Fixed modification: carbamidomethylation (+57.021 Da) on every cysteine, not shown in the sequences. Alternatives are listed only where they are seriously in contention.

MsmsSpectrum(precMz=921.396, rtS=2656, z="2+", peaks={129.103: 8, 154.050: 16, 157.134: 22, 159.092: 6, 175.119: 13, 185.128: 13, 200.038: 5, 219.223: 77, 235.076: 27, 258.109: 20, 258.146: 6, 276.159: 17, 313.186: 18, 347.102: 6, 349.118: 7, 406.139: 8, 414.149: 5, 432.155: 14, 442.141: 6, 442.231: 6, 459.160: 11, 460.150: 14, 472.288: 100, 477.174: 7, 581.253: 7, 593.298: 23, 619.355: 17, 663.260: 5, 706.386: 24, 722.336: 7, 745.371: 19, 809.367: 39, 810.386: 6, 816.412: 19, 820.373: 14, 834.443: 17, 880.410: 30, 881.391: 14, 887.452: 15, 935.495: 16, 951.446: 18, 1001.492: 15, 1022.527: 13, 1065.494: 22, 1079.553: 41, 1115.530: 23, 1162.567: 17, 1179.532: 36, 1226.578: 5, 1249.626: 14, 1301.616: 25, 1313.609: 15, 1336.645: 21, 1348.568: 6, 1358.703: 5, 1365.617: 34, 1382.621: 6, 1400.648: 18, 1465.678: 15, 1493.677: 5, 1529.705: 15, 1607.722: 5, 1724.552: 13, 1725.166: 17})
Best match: SM[Oxidation]NGAWNNAASEGM[Oxidation]IEK
Conf.: 99%
Explained intensity: 41%
Bond coverage: 12 of 16
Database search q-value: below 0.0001
Organism: Drosophila melanogaster
Measured neutral mass: 1840.777 Da
Explained peaks: 129.10 (y1-H2O), 159.09 (imm W), 235.08 (b2), 258.15 (y2-H2O), 276.16 (y2), 349.12 (b3), 406.14 (b4), 459.16 (b5-H2O), 460.15 (b5-NH3), 477.17 (b5), 593.30 (y5), 663.26 (b6), 722.34 (y6), 745.37 (y7-CH4SO), 809.37 (y7), 816.41 (y8-CH4SO), 880.41 (y8), 887.45 (y9-CH4SO), 951.45 (y9), 1001.49 (y10-CH4SO), 1065.49 (y10), 1115.53 (y11-CH4SO), 1179.53 (y11), 1301.62 (y12-CH4SO), 1348.57 (y12-NH3), 1365.62 (y12), 1493.68 (y14), 1607.72 (y15)
Likely also present: AIQESSM[Oxidation]GSTQSFPVTR (2+), giving 175.12 (y1), 185.13 (b2), 313.19 (b3), 442.23 (b4), 472.29 (y4), 619.36 (y5), 706.39 (y6), 935.50 (y8), 1022.53 (y9), 1079.55 (y10), 1400.65 (y13)

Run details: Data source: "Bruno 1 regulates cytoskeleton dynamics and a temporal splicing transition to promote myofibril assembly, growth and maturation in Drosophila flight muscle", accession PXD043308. The sample was prepared from Drosophila melanogaster. Protease: trypsin. Fragment spectra were generated by HCD and measured on Q Exactive HF.